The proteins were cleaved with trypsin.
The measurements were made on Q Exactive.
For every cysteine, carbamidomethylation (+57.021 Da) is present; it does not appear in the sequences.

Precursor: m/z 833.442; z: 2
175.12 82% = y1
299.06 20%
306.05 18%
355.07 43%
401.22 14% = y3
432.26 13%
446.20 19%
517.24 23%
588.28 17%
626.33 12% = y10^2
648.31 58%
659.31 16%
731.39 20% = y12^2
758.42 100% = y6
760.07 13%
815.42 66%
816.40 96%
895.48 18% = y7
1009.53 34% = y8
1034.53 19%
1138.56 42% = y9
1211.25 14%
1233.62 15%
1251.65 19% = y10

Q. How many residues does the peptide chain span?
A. Its length is 14 residues.

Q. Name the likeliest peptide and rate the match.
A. {"FGPLLENHPIFPER": "99%"}

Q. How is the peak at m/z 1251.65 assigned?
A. m/z 1251.65, ion y10, the last 10 residues (LENHPIFPER), charge 1+.